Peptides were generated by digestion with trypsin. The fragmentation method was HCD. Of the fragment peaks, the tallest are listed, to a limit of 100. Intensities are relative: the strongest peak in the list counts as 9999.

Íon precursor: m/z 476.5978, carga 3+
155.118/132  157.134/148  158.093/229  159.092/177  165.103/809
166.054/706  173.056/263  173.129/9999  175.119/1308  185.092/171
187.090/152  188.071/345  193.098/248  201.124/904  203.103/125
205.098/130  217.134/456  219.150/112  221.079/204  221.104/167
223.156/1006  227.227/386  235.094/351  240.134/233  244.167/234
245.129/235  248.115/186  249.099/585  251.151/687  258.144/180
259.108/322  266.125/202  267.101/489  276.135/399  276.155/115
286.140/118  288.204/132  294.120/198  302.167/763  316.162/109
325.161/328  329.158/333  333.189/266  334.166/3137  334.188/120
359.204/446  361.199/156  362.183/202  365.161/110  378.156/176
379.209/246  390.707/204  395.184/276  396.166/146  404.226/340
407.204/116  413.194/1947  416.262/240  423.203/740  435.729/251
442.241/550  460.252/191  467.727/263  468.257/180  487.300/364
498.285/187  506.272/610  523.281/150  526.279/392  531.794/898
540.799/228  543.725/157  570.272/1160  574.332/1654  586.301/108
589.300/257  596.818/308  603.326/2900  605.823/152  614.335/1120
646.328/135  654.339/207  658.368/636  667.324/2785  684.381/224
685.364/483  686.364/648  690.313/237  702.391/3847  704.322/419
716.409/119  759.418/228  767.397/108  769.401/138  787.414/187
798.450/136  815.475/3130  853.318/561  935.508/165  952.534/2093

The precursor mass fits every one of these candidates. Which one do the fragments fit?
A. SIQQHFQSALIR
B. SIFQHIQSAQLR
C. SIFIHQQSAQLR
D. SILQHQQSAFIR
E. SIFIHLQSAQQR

Answer: B

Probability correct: 0.99
Interpreted peaks: [(158.093, "y1-NH3"), (173.129, "a2"), (175.119, "y1"), (201.124, "b2"), (223.156, "int. HI-CO"), (251.151, "int. HI"), (266.125, "int. QH"), (276.135, "int. FQ"), (288.204, "y2"), (379.209, "int. QHI"), (413.194, "int. FQH"), (416.262, "y3"), (468.257, "y8-NH3²⁺"), (487.300, "y4"), (526.279, "int. IFQH"), (531.794, "y9-H2O²⁺"), (540.799, "y9²⁺"), (574.332, "y5"), (605.823, "y10-NH3²⁺"), (614.335, "y10²⁺"), (684.381, "y6-H2O"), (685.364, "y6-NH3"), (702.391, "y6"), (798.450, "y7-NH3"), (815.475, "y7"), (935.508, "y8-NH3"), (952.534, "y8")]